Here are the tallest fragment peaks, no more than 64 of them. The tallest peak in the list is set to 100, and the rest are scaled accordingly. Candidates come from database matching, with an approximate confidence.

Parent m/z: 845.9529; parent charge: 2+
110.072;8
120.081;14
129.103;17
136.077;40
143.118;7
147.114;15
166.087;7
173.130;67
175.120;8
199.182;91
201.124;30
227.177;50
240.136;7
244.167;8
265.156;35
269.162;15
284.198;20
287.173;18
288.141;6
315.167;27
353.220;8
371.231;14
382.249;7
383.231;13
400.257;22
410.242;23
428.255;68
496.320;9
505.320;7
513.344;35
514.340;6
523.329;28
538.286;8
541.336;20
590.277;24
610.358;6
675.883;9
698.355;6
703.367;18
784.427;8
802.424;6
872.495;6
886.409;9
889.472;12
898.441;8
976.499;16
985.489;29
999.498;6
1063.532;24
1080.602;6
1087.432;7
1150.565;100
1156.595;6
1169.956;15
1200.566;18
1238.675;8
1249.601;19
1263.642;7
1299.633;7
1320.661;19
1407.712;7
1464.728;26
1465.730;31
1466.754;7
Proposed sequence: ILGSGISSSSVLHGMVF
Estimated confidence: 99%
Modified residues: none
Formula: C75H123N19O23S
Theoretical neutral mass: 1689.8760 Da
Mass error: +9.0 ppm
Order taken from the database: G14-M15
Explained peaks: 110.072 immonium H, 120.081 immonium F, 166.087 y(1), 173.130 int(IS-CO), 199.182 a(2), 201.124 int(IS), 227.177 b(2), 265.156 y(2), 284.198 b(3), 288.141 int(GMV), 315.167 int(LGSG), 353.220 b(4)-H2O, 371.231 b(4), 400.257 a(5), 410.242 b(5)-H2O, 428.255 b(5), 513.344 a(6), 523.329 b(6)-H2O, 541.336 b(6), 590.277 y(5), 610.358 b(7)-H2O, 703.367 y(6), 784.427 b(9)-H2O, 802.424 b(9), 889.472 b(10), 976.499 y(9), 1063.532 y(10), 1150.565 y(11), 1238.675 b(13), 1263.642 y(12), 1320.661 y(13), 1407.712 y(14), 1464.728 y(15), 1465.730 y(15)+i

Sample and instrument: Sample organism: Homo sapiens. Fragmentation type: HCD.